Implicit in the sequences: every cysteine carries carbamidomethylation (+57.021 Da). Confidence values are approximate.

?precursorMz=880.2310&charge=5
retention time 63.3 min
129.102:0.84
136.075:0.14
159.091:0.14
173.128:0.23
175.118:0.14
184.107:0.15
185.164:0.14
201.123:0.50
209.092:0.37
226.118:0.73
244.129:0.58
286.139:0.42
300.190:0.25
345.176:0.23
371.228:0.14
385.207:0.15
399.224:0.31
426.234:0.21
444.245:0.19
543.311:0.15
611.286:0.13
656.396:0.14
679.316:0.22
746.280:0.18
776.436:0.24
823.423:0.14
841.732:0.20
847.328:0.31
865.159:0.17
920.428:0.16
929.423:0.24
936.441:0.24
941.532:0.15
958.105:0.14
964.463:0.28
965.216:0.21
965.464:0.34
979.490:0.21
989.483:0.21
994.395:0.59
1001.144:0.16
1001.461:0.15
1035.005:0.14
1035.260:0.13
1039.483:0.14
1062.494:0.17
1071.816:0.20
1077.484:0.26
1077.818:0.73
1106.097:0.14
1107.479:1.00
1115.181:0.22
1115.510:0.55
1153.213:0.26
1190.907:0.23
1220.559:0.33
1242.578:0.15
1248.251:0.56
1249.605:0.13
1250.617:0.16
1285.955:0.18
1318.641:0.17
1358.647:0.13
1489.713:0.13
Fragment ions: 175.118 is y1, 746.280 is y5, 847.328 is y6, 994.395 is y7, 1107.479 is y8, 1220.559 is y9, 679.316 is y10^2, 958.105 is y23^3, 1077.484 is y26^3, 1115.181 is y27^3, 1318.641 is y33^3, 244.129 is b2, 345.176 is b3, 444.245 is b4, 543.311 is b5, 656.396 is b6, 941.532 is b9, 226.118 is b2-H2O, 426.234 is b4-H2O, 286.139 is internal-LGD, 300.190 is internal-TVV, 385.207 is internal-VLGD, 399.224 is internal-LGDL, 159.091 is immonium W, 1077.818 is y26^3 isotope, 1115.510 is y27^3 isotope
Leading candidate: DKTVVLGDLLIDDKDTVRGQEETPSWEHILFTCCHNR
Assignment confidence: 0.90
PTMs: only the fixed ones; Elemental formula: C189H298N54O63S2; Calculated mass: 4396.1216 Da; Error: -0.7 ppm; Explained intensity: 50%; Cleavages seen: 16 of 36; Protein: 5'(3')-deoxyribonucleotidase, cytosolic type (NT5C, Q8TCD5); Organism: Homo sapiens; Neutral mass: 4396.119 Da

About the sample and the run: The sample derives from Homo sapiens. Sample conditions: clinical group: histologically normal; time: fetal; material: ovary; extract: basic reversed-phase peptide fractionation; method: basic reversed-phase fractionation, LTQ Orbitrap Elite; fraction: 15. Protease used: trypsin. Fragmentation was done with HCD.